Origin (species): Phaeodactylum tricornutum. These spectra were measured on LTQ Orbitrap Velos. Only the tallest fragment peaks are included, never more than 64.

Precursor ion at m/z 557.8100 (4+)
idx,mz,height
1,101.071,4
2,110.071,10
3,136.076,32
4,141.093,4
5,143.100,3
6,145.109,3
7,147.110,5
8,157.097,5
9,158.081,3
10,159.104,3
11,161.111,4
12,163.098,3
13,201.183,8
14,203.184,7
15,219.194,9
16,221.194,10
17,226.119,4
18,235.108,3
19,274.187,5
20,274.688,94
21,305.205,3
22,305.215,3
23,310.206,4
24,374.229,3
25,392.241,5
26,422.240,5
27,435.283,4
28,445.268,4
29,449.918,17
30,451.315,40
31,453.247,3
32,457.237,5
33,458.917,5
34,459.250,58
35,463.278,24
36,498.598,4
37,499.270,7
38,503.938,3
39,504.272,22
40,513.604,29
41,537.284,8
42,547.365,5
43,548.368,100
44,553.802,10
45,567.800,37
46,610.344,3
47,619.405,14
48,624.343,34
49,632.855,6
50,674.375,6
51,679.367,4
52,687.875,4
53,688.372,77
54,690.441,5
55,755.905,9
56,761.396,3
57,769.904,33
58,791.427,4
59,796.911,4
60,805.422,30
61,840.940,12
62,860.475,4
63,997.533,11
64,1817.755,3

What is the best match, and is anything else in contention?
(itraq8)-SAPQATHHLQYAAPK(itraq8)
Estimated confidence: very strong, 99%

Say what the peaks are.
imm(Q) 101.071; imm(H) 110.071; imm(Y) 136.076; int. PQ 226.119; int. YA 235.108; y2²⁺ 274.688; intact tag 305.215; y3²⁺ 310.206; b1 392.241; a2 435.283; b2-H2O 445.268; y1 451.315; b10³⁺ 459.250; b2 463.278; b7²⁺ 499.270; b11³⁺ 513.604; b12³⁺ 537.284; y2 548.368; b8²⁺ 567.800; y3 619.405; b9²⁺ 624.343; b10-H2O²⁺ 679.367; y4 690.441; b11-NH3²⁺ 761.396; b11²⁺ 769.904; b12-NH3²⁺ 796.911; b12²⁺ 805.422; b13²⁺ 840.940; b6 860.475; b7 997.533

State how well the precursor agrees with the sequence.
The error is -9.6 ppm, given a calculated m/z of 557.8154.

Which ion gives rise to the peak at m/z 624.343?
At m/z 624.343: b9²⁺, corresponding to the first 9 residues (SAPQATHHL), charge 2+.

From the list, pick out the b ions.
b1, b2, b6, b7, b8, b9, b10, b11, b12 and b13.

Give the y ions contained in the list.
y1, y2, y3 and y4.